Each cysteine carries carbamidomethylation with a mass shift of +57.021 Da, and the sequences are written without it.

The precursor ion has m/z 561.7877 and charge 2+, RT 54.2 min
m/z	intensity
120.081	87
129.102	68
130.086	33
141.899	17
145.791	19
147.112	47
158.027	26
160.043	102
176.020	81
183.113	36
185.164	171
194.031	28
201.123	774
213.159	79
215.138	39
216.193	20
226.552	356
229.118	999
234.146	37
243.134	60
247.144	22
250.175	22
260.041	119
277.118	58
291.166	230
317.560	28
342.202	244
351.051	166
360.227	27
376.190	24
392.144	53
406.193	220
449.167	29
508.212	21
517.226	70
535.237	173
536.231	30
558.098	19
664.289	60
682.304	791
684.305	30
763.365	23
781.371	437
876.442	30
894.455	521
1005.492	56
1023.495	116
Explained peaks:
* 147.11 = y1 +K
* 234.15 = y2 +S
* 291.17 = y3 +G
* 406.19 = y4 +D
* 535.24 = y5 +E
* 682.30 = y6 +F
* 781.37 = y7 +V
* 894.46 = y8 +L
* 1023.50 = y9 +E
* 229.12 = b2 +VE
* 342.20 = b3 +L
* 129.10 = y1-H2O
* 130.09 = y1-NH3
* 517.23 = y5-H2O
* 664.29 = y6-H2O
* 763.37 = y7-H2O
* 876.44 = y8-H2O
* 1005.49 = y9-H2O
* 201.12 = a2
* 185.16 = LV-CO internal
* 213.16 = LV internal
* 215.14 = EL-CO internal
* 243.13 = EL internal
* 247.14 = VF internal
* 277.12 = FE internal
* 360.23 = LVF internal
* 392.14 = FED internal
* 449.17 = FEDG internal
* 120.08 = Imm-F
Match: VELVFEDGSK
Confidence: confident
Modifications: none
Chemical formula: C50H79N11O18
Mass error: +0.3 ppm
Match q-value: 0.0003
Order not shown by the fragments: none

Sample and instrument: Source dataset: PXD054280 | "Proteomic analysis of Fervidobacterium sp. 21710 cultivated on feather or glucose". Conditions of this sample: organism: Fervidobacterium sp; strain: DSM 21710; genome: CP126500. Proteolytic enzyme: trypsin. MS/MS acquired on Orbitrap Exploris 480.